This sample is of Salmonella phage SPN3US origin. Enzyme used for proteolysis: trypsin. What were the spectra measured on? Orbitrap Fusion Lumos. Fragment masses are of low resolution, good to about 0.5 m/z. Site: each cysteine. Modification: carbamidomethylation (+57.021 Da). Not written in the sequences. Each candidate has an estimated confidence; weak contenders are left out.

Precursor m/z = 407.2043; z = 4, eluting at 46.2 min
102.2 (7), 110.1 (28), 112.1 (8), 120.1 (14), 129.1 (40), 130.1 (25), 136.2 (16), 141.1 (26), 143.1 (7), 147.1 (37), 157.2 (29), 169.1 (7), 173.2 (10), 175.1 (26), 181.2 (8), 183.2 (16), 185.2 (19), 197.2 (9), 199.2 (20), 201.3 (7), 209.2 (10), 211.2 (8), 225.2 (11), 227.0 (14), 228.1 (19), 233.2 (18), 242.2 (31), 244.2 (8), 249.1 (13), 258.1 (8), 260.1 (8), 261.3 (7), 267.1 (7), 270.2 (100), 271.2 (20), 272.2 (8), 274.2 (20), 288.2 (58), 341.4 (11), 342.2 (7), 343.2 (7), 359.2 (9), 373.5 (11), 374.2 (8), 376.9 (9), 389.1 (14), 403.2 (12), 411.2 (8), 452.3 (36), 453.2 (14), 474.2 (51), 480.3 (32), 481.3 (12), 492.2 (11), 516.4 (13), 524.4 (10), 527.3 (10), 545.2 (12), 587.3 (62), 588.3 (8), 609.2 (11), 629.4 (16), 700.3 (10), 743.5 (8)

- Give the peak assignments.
  y(1) +K (147.1), y(5) (609.2), y(9)(2+) (524.4), b(2) +RI (270.2), b(4) +PI (480.3), y(2)-H2O (258.1), a(1) (129.1), a(2) (242.2), imm H (110.1), b(4) iso1 (481.3)

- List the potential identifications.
  RIPIVGDEHADM[+15.9949]EK
Conf.: confident, 99%

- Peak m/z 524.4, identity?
  The peak at m/z 524.4 is assigned to y(9)(2+), which represents the last 9 residues (GDEHADMEK), charge 2+.

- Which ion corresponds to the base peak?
  Ion: b(2). m/z: 270.2. Corresponds to the first 2 residues (RI), charge 1+.

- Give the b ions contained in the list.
  b2 and b4.

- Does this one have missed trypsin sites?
  Missed sites: 1, after R1.